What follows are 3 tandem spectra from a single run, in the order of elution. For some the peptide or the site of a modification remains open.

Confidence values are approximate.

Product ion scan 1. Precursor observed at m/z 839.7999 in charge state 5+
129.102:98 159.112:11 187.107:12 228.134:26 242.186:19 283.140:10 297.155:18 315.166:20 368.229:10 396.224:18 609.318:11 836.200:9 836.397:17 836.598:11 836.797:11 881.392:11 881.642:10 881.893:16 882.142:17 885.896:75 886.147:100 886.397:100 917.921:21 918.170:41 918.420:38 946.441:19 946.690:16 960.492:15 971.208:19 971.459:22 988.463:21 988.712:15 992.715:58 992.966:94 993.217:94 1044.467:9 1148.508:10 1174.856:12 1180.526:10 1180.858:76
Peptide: GGLSVIKPPTDEQQQRPQEEEEEEEDEKPQC(+57.02)KGKDK
How sure: 60%
Not ruled out: anything else (40%)
Assigned peaks:
y1-H2O 129.102
y3-NH3++ 187.107
b3 228.134
b4-H2O 297.155
b4 315.166
b5-H2O 396.224
y10++ 609.318
precursor-H2O^5 836.200
precursor-NH3^5 836.397
precursor-NH3^5 iso1 836.598
precursor-NH3^5 iso2 836.797
y8 960.492
y28+++ 1148.508
y29+++ 1180.858

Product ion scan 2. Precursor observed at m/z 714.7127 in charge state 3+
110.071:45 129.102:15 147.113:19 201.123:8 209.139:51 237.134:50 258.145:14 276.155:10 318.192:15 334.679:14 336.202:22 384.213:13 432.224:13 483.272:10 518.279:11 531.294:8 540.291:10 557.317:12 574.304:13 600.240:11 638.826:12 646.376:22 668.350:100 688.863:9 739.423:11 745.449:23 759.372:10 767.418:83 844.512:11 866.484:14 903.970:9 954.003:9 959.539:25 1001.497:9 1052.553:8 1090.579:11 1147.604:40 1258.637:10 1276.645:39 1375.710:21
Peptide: HVVFGQVVEGMDVVKEIEK
How sure: 99%
Precursor error: -1.3 ppm
Share of listed intensity explained: 91%
Backbone bonds with an ion: 16 of 18
Residues whose order the peaks leave open: H1-V2, E16-I17
Assigned peaks:
H immonium 110.071
y1-H2O 129.102
y1 147.113
a2 209.139
b2 237.134
y2-H2O 258.145
y2 276.155
b3-H2O 318.192
b6++ 334.679
b3 336.202
b7++ 384.213
int(VFGQ) 432.224
b4 483.272
y4 518.279
b5 540.291
y10++ 574.304
y11++ 638.826
y5 646.376
b6 668.350
a7 739.423
y6 745.449
b7 767.418
y7 844.512
b8 866.484
y16++ 903.970
y8 959.539
b10 1052.553
y9 1090.579
y10 1147.604
y11-H2O 1258.637
y11 1276.645
y12 1375.710

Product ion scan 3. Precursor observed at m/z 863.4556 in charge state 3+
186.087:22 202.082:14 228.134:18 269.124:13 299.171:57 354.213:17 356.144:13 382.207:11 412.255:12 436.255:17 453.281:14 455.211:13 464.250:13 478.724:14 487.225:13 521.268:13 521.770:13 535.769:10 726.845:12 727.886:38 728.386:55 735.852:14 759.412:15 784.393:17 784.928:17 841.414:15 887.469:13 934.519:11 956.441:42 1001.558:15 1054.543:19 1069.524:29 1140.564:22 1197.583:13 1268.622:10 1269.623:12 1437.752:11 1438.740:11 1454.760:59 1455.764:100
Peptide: GPNLVPLLGIDVWEHAYYLQYK
How sure: 40%
Not ruled out: GPNLVPLIGIDVWEHAYYLQYK (15%); anything else (45%)
The I/L forms fit the peaks equally well.
Assigned peaks, assuming the first:
b3 269.124
a4 354.213
b4 382.207
b5-NH3 464.250
y17++ 1054.543

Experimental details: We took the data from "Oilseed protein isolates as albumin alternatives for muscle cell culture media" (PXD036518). The study tests bulk oilseed protein isolates from rapeseed, cottonseed and soybean as cheap replacements for recombinant albumin in serum-free media for bovine muscle stem cells. The isolates were characterized by shotgun proteomics to relate their protein composition to their function in culture. Sample conditions: organism: Glycine max; material: soybean protein isolate; extract: alkaline extraction, acid precipitation, soluble at pH 7.2, ultrafiltration 3 kDa. The sample was digested using trypsin. Mass spectrometer Orbitrap Exploris 480, fragmentation HCD.